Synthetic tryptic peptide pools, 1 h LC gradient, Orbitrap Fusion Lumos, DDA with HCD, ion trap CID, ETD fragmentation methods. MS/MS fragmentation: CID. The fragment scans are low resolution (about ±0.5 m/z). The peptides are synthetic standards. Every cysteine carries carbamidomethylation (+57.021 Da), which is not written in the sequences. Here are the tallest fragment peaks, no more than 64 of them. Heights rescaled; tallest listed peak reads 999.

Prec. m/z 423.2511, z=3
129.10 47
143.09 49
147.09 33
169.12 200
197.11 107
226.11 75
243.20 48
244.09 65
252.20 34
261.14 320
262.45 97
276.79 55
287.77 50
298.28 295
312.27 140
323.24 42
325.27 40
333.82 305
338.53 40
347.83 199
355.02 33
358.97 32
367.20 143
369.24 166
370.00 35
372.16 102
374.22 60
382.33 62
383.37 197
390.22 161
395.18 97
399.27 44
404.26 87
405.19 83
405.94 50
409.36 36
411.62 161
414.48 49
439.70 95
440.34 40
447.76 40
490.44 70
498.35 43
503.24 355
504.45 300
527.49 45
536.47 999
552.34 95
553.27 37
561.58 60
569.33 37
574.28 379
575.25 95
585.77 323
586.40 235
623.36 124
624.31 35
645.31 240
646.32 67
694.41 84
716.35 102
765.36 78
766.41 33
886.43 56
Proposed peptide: PVGKGLAAALENK
Posterior probability: 0.99
Modified residues: none
Elemental formula: C56H98N16O17
Calculated monoisotopic mass: 1266.7296 Da
Error: +1.5 ppm
Matched intensity: 64%
Bond coverage: 10 of 12
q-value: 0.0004
Observed mass: 1266.731 Da
Peptide ends: one end was not made by the enzyme
Residues the ladder does not order: G3-K4, G5-L6
Peak labels:
* 129.10 = y_1-H2O
* 147.09 = y_1
* 169.12 = a_2
* 197.11 = b_2
* 226.11 = a_3
* 244.09 = y_2-NH3
* 252.20 = y_4++
* 261.14 = y_2
* 276.79 = b_6++
* 312.27 = b_7++
* 323.24 = y_6++
* 347.83 = b_8++
* 372.16 = y_3-H2O
* 382.33 = b_4
* 383.37 = b_9++
* 390.22 = y_3
* 439.70 = b_10++
* 503.24 = y_4
* 536.47 = y_11++
* 552.34 = b_6
* 553.27 = b_6 M+1
* 574.28 = y_5
* 575.25 = y_5 M+1
* 585.77 = y_12++
* 623.36 = b_7
* 624.31 = b_7 M+1
* 645.31 = y_6
* 646.32 = y_6 M+1
* 694.41 = b_8
* 716.35 = y_7
* 765.36 = b_9
* 766.41 = b_9 M+1
* 886.43 = y_9